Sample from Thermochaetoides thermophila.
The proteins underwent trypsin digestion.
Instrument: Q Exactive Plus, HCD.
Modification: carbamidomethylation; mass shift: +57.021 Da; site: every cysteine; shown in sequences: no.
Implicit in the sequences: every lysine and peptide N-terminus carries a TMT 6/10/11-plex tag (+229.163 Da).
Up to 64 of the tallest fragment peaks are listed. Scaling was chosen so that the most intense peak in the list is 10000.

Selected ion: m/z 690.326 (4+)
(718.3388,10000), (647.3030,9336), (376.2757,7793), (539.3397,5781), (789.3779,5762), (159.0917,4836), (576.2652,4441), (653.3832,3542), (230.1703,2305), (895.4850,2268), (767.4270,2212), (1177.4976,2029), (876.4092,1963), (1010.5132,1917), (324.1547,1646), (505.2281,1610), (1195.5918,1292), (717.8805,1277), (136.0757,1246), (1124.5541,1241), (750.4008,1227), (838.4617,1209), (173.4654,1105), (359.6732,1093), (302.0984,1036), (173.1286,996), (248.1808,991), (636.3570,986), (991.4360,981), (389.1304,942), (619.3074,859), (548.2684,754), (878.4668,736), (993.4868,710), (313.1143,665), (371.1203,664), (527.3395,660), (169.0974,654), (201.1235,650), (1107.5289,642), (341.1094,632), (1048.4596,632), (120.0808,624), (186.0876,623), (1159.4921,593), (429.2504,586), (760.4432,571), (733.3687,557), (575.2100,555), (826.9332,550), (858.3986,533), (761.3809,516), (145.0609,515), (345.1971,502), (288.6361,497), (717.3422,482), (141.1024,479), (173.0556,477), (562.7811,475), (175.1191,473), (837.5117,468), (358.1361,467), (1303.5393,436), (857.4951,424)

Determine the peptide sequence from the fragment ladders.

Precursor (4+) at m/z 690.326: neutral mass 2757.275 Da.

The y series is read from the C-terminus and starts from water plus a proton (19.018):
y1 376.2757: +357.2579 = K(+229.16)
y2 539.3397: +163.0640 = Y
y3 653.3832: +114.0435 = N
y4 767.4270: +114.0438 = N
y5 838.4617: +71.0347 = A
y6 895.4850: +57.0233 = G
y7 1010.5132: +115.0282 = a mass that would fit D
y8 1124.5541: +114.0409 = N
y9 1195.5918: +71.0377 = A
MH+ - last y ion: 1562.69 = an open gap

Series: b; read from: N-terminus; start: a proton (1.007):
b1 345.1971: +344.1898 = D with the terminal +229.16
b2 505.2281: +160.0310 = C(+57.02)
b3 576.2652: +71.0371 = A
b4 647.3030: +71.0378 = A
b5 718.3388: +71.0358 = A
b6 789.3779: +71.0391 = A
b7 876.4092: +87.0313 = S
b8 991.4360: +115.0268 = a mass that would fit D
b9 1048.4596: +57.0236 = G
b10 1177.4976: +129.0380 = E

From b 1177.4976, y 1195.5918 and the neutral mass: 386.20 = an open gap

The steps fix DCAAAAS{115.0268}GE{386.20}AN{115.0282}GANNYK, where a mass stands for residues that they leave open.

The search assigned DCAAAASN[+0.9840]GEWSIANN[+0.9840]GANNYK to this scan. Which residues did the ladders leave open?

N[+0.9840] weighs 115.027, for the gap of 115.0268.
WSI weighs 386.195, for the gap of 386.20.
N[+0.9840] weighs 115.027, for the gap of 115.0282.
The whole peptide comes to 2757.271 Da, against 2757.275 measured.

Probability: 0.98
Peak labels:
- 136.0757: imm(Y)
- 145.0609: internal-N[+0.9840]G-CO
- 159.0917: imm(W)
- 173.0556: internal-N[+0.9840]G
- 173.1286: internal-SI-CO
- 186.0876: internal-AN
- 201.1235: internal-SI
- 230.1703: whole tag
- 302.0984: internal-N[+0.9840]GE
- 345.1971: b1
- 358.1361: internal-ANN[+0.9840]G
- 376.2757: y1
- 389.1304: internal-SN[+0.9840]GE
- 505.2281: b2
- 539.3397: y2
- 548.2684: a3
- 562.7811: y8^2+
- 576.2652: b3
- 619.3074: a4
- 636.3570: y3-NH3
- 647.3030: b4
- 653.3832: y3
- 718.3388: b5
- 750.4008: y4-NH3
- 761.3809: a6
- 767.4270: y4
- 789.3779: b6
- 838.4617: y5
- 858.3986: b7-H2O
- 876.4092: b7
- 895.4850: y6
- 991.4360: b8
- 993.4868: y7-NH3
- 1010.5132: y7
- 1048.4596: b9
- 1107.5289: y8-NH3
- 1124.5541: y8
- 1159.4921: b10-H2O
- 1177.4976: b10
- 1195.5918: y9